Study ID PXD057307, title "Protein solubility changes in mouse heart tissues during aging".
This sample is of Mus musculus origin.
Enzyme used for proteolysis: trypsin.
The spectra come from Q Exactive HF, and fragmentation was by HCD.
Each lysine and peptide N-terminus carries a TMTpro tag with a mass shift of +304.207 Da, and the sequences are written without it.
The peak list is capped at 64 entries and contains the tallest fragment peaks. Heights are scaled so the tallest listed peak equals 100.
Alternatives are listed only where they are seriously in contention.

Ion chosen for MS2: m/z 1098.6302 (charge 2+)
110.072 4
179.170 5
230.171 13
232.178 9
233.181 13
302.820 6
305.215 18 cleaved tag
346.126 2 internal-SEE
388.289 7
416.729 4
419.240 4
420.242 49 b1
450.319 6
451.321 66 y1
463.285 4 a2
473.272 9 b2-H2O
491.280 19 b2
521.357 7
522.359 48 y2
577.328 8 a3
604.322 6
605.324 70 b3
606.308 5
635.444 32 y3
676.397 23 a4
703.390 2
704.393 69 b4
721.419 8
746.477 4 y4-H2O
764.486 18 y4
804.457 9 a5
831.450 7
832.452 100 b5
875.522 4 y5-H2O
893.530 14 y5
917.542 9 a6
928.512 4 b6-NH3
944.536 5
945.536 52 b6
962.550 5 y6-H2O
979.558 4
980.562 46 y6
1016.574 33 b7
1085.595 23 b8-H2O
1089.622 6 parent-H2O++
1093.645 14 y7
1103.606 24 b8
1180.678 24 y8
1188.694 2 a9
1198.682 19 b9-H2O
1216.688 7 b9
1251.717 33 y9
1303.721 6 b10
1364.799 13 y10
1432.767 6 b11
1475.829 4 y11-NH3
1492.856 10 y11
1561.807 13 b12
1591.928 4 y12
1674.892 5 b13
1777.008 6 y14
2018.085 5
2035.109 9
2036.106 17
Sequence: DANVQIASISEELAK
ID confidence: firm
Modified residues: only the fixed ones | Elemental formula: C83[13C]14H164N20[15N]4O32 | Monoisotopic mass: 2195.2295 Da | Explained intensity: 86% | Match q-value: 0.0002 | Neutral mass: 2195.246 Da | Residues the ladder does not order: none